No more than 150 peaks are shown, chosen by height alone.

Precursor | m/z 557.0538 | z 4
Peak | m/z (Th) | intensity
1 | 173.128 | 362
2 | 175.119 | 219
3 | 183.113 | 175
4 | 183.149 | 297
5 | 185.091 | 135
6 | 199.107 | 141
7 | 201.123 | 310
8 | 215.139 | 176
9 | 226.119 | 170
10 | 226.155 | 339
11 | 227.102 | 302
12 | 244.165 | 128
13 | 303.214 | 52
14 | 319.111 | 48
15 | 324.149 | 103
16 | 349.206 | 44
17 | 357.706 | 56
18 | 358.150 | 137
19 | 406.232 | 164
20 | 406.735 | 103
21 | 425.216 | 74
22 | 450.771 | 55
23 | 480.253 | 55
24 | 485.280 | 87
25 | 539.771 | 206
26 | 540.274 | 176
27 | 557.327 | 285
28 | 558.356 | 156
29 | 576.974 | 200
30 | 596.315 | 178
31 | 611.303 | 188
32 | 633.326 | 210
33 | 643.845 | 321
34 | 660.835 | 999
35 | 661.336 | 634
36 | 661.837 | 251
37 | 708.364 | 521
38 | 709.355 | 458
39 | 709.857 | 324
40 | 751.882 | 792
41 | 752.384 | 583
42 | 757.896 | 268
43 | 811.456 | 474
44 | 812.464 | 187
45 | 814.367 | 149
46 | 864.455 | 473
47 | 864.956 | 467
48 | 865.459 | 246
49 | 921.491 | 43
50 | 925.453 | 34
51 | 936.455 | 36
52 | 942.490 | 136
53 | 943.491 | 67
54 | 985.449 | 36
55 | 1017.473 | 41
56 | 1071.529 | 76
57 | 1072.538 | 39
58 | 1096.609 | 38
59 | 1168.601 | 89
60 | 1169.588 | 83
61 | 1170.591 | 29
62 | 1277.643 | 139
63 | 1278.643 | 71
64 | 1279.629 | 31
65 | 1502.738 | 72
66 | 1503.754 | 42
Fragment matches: y3 +TTK at 349.206, y11 at 1277.643, y13 +PQ at 1502.738, y13++ at 751.882, y15++ +PK at 864.455, b2 +IS at 201.123, b2-H2O at 183.113, a2 at 173.128, y13++ iso1 at 752.384, y15++ iso1 at 864.956, y15++ iso2 at 865.459, y11 iso1 at 1278.643, y13 iso1 at 1503.754
Proposed peptide: ISSPIPKPQPEFRNDGLTTK - high
Precursor error: +0.4 ppm
Cleavages seen: 5 of 19
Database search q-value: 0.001
Species: Mus musculus
Precursor neutral mass: 2224.186 Da
Residues whose order the peaks leave open: I1-S2, S3-I5, P6-K7, P8-Q9, P10-L17, T18-K20

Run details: The sample material stems from Mus musculus. Conditions of this sample: material: nuclear extract; extract: GFP-trap immunoprecipitate. Digestion was done with trypsin. For these measurements the instrument was Q Exactive HF-X and fragmentation was done by HCD.